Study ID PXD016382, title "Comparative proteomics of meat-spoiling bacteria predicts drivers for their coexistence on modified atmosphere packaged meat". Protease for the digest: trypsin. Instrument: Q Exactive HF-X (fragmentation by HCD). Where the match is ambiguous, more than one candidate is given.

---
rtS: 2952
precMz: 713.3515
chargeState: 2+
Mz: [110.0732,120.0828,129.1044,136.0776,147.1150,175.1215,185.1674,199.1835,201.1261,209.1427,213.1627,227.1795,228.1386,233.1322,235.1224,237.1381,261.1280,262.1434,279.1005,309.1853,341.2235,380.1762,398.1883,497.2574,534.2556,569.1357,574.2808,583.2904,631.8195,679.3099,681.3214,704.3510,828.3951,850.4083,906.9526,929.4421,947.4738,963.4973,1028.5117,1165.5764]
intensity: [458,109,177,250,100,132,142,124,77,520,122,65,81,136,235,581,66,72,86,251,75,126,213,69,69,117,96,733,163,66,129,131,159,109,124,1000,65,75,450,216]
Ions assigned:
175.1215  y1
534.2556  y5
681.3214  y6
828.3951  y7
929.4421  y8
1028.5117  y9
1165.5764  y10
583.2904  y10++
631.8195  y11++
261.1280  b2
398.1883  b3
497.2574  b4
574.2808  y10-H2O++
380.1762  b3-H2O
233.1322  a2
704.3510  p-H2O++
201.1261  internal VT
209.1427  internal HV-CO
235.1224  internal PH
237.1381  internal HV
110.0732  Imm-H
120.0828  Imm-F
136.0776  Imm-Y
Peptide matches:
#1 YPHVTFFMNGGR 99%
Modifications: none; Theoretical neutral mass: 1424.6659 Da; Precursor error: +15.8 ppm; Explained intensity: 77%; Residues the ladder does not order: M8-G11